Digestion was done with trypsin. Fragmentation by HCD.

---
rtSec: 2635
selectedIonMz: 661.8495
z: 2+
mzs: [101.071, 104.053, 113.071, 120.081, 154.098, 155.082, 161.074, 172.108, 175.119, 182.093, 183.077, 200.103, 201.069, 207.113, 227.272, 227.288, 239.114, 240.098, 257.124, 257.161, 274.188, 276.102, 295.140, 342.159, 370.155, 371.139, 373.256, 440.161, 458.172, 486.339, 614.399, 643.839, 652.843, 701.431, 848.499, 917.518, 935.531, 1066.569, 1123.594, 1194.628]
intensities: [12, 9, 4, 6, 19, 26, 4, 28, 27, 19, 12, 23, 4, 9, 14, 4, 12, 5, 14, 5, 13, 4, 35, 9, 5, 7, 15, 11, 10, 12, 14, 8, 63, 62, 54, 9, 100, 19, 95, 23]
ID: QAGMSFSQLVVR (confident)
Modified residues: none | Calculated mass: 1321.6813 Da | Observed mass: 1321.684 Da | Stretches of unproven order: none
Labelled peaks:
935.531 y8
1123.594 y10
652.843 p-H2O++
701.431 y6
848.499 y7
172.108 a2
175.119 y1
1194.628 y11
200.103 b2
182.093 b2-H2O
1066.569 y9
373.256 y3
257.124 b3
614.399 y5
274.188 y2
101.071 a1
183.077 b2-NH3
486.339 y4
239.114 b3-H2O
458.172 b5-NH3
104.053 Imm-M
917.518 y8-H2O
371.139 b4-NH3
120.081 Imm-F
257.161 y2-NH3
240.098 b3-NH3
370.155 b4-H2O
276.102 GMS internal